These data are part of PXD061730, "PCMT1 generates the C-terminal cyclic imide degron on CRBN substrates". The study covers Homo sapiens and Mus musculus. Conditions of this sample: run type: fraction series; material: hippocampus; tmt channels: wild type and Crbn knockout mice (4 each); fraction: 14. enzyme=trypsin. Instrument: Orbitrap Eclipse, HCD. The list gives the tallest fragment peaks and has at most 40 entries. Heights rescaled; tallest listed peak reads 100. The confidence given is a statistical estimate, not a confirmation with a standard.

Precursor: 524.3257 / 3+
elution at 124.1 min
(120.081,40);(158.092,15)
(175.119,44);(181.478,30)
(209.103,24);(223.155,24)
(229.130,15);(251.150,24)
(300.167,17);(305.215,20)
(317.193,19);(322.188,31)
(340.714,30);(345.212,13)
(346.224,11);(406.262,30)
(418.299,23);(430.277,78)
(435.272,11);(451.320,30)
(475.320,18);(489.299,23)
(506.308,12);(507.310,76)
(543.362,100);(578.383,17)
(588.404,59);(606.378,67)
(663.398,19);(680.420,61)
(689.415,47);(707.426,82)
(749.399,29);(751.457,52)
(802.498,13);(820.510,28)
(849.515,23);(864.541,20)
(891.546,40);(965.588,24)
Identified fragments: y1-NH3 at 158.092, y1 at 175.119, internal AH at 209.103, internal HL-CO at 223.155, y2-NH3 at 229.130, internal HL at 251.150, y3-NH3 at 300.167, cleaved tag at 305.215, y3 at 317.193, internal LAH at 322.188, y6++ at 340.714, b1 at 406.262, y4 at 430.277, internal LAHL at 435.272, b2-H2O at 489.299, b2 at 507.310, y5 at 543.362, a3 at 578.383, b3 at 606.378, y6 at 680.420, b4-H2O at 689.415, b4 at 707.426, y7 at 751.457, b5-H2O at 802.498, b5 at 820.510, y8 at 864.541, b6 at 891.546, y9 at 965.588
Top candidate: (tmtpro)-TTVTLAHLLAAR - 0.99
Modifications: a TMTpro tag on the N-terminus
Intensity explained: 77%
Cleavages seen: 10 of 11
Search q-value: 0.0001
Source protein: Protein FAM98B (Fam98b, Q80VD1)
Protein positions: 264-275
Species: Mus musculus
Stretches of unproven order: none